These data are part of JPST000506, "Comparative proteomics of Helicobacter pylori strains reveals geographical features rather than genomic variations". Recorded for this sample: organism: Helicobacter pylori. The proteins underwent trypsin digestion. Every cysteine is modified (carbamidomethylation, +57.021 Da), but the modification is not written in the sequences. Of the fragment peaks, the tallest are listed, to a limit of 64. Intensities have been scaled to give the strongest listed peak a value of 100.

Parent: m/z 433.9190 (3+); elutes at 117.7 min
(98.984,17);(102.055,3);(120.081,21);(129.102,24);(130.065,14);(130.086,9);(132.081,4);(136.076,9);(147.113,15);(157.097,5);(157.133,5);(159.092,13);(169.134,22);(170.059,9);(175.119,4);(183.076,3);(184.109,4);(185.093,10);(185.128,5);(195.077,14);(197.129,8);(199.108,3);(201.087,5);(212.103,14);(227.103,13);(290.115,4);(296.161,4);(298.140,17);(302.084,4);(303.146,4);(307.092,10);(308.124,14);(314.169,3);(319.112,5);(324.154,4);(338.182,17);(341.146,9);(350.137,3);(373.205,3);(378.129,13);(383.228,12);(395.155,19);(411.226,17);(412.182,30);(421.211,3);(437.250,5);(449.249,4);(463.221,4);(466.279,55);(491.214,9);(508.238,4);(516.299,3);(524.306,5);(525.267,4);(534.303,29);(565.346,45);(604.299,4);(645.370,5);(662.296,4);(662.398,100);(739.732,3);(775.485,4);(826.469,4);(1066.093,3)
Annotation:
y1+ +K	147.113
y3+ +YR	466.279
y4+ +V	565.346
y5+ +P	662.398
y6+ +L	775.485
b2+ +NP	212.103
b3+ +E	341.146
b4+ +A	412.182
b5+ +I	525.267
y1-H2O+	129.102
y1-NH3+	130.086
y3-NH3+	449.249
y5-NH3+	645.370
b2-NH3+	195.077
b4-NH3+	395.155
b5-NH3+	508.238
a2+	184.109
internal-AI-CO	157.133
internal-PV-CO	169.134
internal-EA-H2O	183.076
internal-AI	185.128
internal-PV	197.129
internal-PE-CO	199.108
internal-EA	201.087
internal-PE	227.103
internal-EAI-H2O	296.161
internal-PEA	298.140
internal-EAI	314.169
internal-PEAI	411.226
internal-PEAIL	524.306
imm(E)	102.055
imm(Y)	136.076
First choice: NPEAILPVYRK
Estimated probability: 0.99
Next best: none in contention
Precursor error: +0.4 ppm
Share of listed intensity explained: 65%
Backbone bonds with an ion: 8 of 10
Protein match: Methionine--tRNA ligase (metG, P56127)
Residues: 180-190
Neutral mass: 1298.735 Da